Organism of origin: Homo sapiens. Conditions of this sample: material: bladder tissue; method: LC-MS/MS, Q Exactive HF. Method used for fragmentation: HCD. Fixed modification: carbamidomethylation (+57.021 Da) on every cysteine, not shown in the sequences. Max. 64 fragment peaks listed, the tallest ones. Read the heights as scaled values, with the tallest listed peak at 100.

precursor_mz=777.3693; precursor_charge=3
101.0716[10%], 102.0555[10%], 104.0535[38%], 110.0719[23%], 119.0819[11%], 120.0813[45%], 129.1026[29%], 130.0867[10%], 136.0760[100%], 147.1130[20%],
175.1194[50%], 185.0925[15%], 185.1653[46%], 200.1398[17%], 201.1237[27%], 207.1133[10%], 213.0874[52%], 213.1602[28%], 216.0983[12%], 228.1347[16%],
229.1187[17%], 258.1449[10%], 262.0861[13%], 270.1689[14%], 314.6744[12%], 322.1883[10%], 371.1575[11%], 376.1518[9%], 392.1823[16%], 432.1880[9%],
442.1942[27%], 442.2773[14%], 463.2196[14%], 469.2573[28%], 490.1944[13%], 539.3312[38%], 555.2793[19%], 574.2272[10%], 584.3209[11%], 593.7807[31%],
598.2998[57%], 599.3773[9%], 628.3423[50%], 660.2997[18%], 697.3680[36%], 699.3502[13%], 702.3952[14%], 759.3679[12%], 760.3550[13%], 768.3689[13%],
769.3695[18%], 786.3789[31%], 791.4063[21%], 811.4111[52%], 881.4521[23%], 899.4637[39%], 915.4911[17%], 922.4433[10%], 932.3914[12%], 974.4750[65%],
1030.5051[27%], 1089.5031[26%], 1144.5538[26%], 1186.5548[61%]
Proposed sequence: IVAYHDSIMNPDYNVEFFR (firm, 99%)
Precursor error: +1.0 ppm; Intensity explained: 66%; Cleavages seen: 15 of 18; From protein: SUMO-activating enzyme subunit 2 (UBA2, Q9UBT2); Precursor neutral mass: 2329.086 Da
Assignments: y1 +R at 175.1194; y2 +F at 322.1883; y3 +F at 469.2573; y4 +E at 598.2998; y5 +V at 697.3680; y6 +N at 811.4111; y7 +Y at 974.4750; y8 +D at 1089.5031; y9 +P at 1186.5548; y9^2 at 593.7807; b2 +IV at 213.1602; b5 +AYH at 584.3209; b6 +D at 699.3502; b7 +S at 786.3789; b8 +I at 899.4637; b9 +M at 1030.5051; b10 +N at 1144.5538; b13^2 +PDY at 760.3550; b7-H2O at 768.3689; b8-H2O at 881.4521; a2 at 185.1653; PD-CO internal at 185.0925; SI internal at 201.1237; PD internal at 213.0874; VE internal at 229.1187; PDY internal at 376.1518; NPDY internal at 490.1944; E immonium at 102.0555; M immonium at 104.0535; H immonium at 110.0719; F immonium at 120.0813; Y immonium at 136.0760